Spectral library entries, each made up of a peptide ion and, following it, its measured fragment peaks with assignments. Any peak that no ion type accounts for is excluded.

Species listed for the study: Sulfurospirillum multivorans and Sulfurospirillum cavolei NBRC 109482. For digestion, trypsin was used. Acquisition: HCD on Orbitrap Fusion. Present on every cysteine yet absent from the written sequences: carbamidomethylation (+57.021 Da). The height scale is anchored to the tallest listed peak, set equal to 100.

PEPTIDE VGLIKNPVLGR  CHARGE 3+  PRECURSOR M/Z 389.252
129.10	100	a2
157.10	7	b2
158.09	7	y1-17
169.13	6	internal-PV-28
175.12	24	y1
197.13	13	internal-PV
215.11	7	y2-17
232.14	10	y2
242.19	10	a3
270.18	6	b3
345.22	56	y3
444.29	7	y4
541.35	47	y5
607.39	7	b6-18
625.40	19	b6
655.39	31	y6
783.49	17	y7
Certainty: 0.99

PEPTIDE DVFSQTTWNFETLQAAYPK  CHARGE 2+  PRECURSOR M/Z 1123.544
120.08	52	Imm-F
129.10	15	y1-18
136.08	14	Imm-Y
147.11	17	y1
187.11	26	a2
215.10	44	b2
216.10	17	internal-SQ
226.15	11	y2-18
235.11	17	internal-FS
244.17	100	y2
317.15	12	internal-SQT
345.16	12	internal-FSQ-18
362.17	36	b3
363.17	15	internal-FSQ
407.23	55	y3
431.19	10	b4-18
449.20	16	b4
478.27	23	y4
549.30	29	y5
577.26	9	b5
660.30	10	b6-18
677.36	26	y6
678.31	15	b6
761.35	12	b7-18
790.45	15	y7
891.49	28	y8
947.43	9	b8-18
1020.54	30	y9
1167.61	30	y10
1281.65	59	y11
1467.73	37	y12
1568.78	23	y13
1669.82	16	y14
Certainty: 0.99

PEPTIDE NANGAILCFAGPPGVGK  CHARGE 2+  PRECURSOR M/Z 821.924
120.08	28	Imm-F
129.10	14	y1-18
147.11	12	y1
155.08	12	internal-GP
158.09	18	a2
186.09	30	b2
204.13	25	y2
243.11	23	internal-ANG
357.15	17	b4
411.16	31	b5-17
428.19	29	b5
457.28	16	y5
524.25	19	b6-17
541.27	13	b6
554.33	85	y6
611.35	81	y7
682.39	36	y8
829.46	36	y9
989.49	68	y10
1102.57	100	y11
1215.66	46	y12
1343.72	22	y14
Certainty: 0.99

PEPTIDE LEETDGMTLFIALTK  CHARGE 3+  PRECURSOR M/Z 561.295
104.05	9	Imm-M
120.08	62	Imm-F
129.10	17	y1-18
130.09	7	y1-17
147.11	17	y1
185.13	7	internal-IA
215.14	41	a2
233.16	20	internal-LF-28
243.13	29	b2
248.16	32	y2
261.16	16	internal-LF
332.20	18	internal-FIA
361.24	20	y3
432.28	43	y4
545.37	44	y5
627.26	8	b6-18
645.27	11	b6
692.43	100	y6
776.31	7	b7
805.52	26	y7
859.35	15	b8-18
877.36	7	b8
906.57	20	y8
Certainty: 0.99

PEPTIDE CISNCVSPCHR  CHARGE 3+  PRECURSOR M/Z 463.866
110.07	6	Imm-H
133.04	35	a1
175.12	24	y1
202.08	9	internal-SN
246.13	85	a2
274.12	13	b2
285.13	16	y4(2+)
312.18	10	y2
328.65	8	y5(2+)
361.15	5	b3
362.11	16	internal-SNC
457.19	6	b4-18
472.21	12	y3
475.20	9	b4
552.24	7	y4-17
558.74	7	y9(2+)
569.26	98	y4
618.20	7	b5-17
635.23	17	b5
656.29	100	y5
755.36	22	y6
915.39	9	y7
Certainty: 0.99